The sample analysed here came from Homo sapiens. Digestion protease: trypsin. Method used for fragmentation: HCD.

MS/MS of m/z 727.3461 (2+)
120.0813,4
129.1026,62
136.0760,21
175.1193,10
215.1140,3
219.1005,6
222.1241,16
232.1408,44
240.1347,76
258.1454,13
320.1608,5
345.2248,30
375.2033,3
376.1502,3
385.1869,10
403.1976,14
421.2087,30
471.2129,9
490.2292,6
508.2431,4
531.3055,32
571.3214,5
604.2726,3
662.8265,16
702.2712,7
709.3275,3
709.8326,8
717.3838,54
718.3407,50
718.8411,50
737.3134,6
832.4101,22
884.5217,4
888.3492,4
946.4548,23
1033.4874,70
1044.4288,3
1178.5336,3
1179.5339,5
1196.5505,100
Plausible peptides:
1. EKYSNDWWIGR | 0.99
Mods: none
Calculated mass: 1452.6786 Da
Share of listed intensity explained: 82%
Protein's organism: Homo sapiens
Order taken from the database: none
Ion assignments: 175.1193 (y1), 232.1408 (y2), 345.2248 (y3), 531.3055 (y4), 717.3838 (y5), 832.4101 (y6), 946.4548 (y7), 1033.4874 (y8), 1196.5505 (y9), 662.8265 (y10++), 258.1454 (b2), 421.2087 (b3), 508.2431 (b4), 737.3134 (b6), 215.1140 (y2-NH3), 1178.5336 (y9-H2O), 1179.5339 (y9-NH3), 240.1347 (b2-H2O), 403.1976 (b3-H2O), 490.2292 (b4-H2O), 604.2726 (b5-H2O), 718.3407 (prec-H2O++), 718.8411 (prec-NH3++), 136.0760 (Imm-Y)